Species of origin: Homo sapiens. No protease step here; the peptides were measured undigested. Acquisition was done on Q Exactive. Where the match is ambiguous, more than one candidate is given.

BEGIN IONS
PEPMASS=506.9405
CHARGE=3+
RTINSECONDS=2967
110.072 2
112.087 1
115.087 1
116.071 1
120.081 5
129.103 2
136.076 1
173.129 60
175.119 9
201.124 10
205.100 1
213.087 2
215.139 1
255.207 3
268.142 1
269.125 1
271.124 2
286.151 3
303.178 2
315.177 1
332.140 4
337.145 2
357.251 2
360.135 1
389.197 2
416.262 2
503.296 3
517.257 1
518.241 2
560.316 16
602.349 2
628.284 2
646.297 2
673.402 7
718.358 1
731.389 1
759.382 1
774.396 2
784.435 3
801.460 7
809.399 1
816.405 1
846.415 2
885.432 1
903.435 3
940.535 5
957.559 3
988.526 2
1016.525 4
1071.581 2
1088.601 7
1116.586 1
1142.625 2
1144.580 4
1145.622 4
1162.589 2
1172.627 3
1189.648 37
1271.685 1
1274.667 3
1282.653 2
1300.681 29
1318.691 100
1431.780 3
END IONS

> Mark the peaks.
175.119 -> y(1) +R, 303.178 -> y(2) +Q, 416.262 -> y(3) +L, 503.296 -> y(4) +S, 560.316 -> y(5) +G, 673.402 -> y(6) +L, 801.460 -> y(7) +Q, 957.559 -> y(8) +R, 1088.601 -> y(9) +M, 1189.648 -> y(10) +T, 1318.691 -> y(11) +E, 1431.780 -> y(12) +L, 201.124 -> b(2) +SL, 718.358 -> b(6), 846.415 -> b(7) +Q, 1016.525 -> b(9) +LG, 286.151 -> y(2)-NH3, 784.435 -> y(7)-NH3, 940.535 -> y(8)-NH3, 1071.581 -> y(9)-NH3, 1172.627 -> y(10)-NH3, 1300.681 -> y(11)-H2O, 173.129 -> a(2), 988.526 -> a(9), 389.197 -> internal TMR, 517.257 -> internal TMRQ, 518.241 -> internal ETMR, 112.087 -> immonium R-NH3

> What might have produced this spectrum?
SLETMRQLGSLQR
Est. probability: 99%

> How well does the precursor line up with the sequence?
Theoretical m/z 506.9401; mass error +0.8 ppm.